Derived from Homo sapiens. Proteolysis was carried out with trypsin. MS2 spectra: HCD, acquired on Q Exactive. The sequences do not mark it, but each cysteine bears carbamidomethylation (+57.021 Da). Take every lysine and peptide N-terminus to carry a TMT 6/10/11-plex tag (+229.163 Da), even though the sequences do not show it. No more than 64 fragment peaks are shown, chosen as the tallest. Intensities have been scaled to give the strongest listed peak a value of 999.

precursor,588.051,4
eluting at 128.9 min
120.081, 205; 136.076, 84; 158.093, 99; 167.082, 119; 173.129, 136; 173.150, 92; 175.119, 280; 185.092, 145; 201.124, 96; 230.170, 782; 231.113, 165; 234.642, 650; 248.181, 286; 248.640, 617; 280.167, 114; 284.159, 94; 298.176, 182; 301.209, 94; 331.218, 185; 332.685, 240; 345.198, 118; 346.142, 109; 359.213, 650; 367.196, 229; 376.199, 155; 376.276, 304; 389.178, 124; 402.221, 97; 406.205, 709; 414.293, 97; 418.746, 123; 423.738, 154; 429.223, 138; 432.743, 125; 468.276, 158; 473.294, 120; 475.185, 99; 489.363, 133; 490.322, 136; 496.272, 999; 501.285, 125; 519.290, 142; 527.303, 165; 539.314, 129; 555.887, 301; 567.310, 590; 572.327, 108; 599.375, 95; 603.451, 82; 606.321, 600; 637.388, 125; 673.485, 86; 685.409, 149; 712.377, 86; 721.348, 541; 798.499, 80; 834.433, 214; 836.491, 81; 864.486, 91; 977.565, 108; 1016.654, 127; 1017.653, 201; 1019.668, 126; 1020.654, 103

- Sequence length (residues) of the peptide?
  Length: 19 residues.

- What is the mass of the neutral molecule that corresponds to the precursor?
  2348.175 Da, found by subtracting 1.00728 from the m/z and multiplying the difference by 4.

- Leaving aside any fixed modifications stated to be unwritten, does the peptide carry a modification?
  The answer is yes: oxidation on M9.

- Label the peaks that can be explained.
  m/z 175.119: y1 +R
m/z 406.205: y4 +GSS
m/z 519.290: y5 +I
m/z 606.321: y6 +S
m/z 721.348: y7 +D
m/z 834.433: y8 +I
m/z 359.213: b1 +E
m/z 496.272: b2 +H
m/z 248.640: b2++
m/z 567.310: b3 +A
m/z 284.159: b3++
m/z 332.685: b4++ +P
m/z 376.199: b5++ +S
m/z 864.486: b6 +I
m/z 432.743: b6++
m/z 977.565: b7 +I
m/z 158.093: y1-NH3
m/z 389.178: y4-NH3
m/z 367.196: b5-H2O++
m/z 423.738: b6-H2O++
m/z 331.218: a1
m/z 468.276: a2
m/z 539.314: a3
m/z 167.082: internal PS-H2O
m/z 173.129: internal SI-CO
m/z 185.092: internal PS
m/z 201.124: internal SI
m/z 280.167: internal PSI-H2O
m/z 298.176: internal PSI
m/z 120.081: Imm-F
m/z 230.170: whole tag

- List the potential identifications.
  EHAPSIIFM[Oxidation]DEIDSIGSSR
How sure: fairly confident, 90%

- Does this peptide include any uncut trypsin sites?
  No.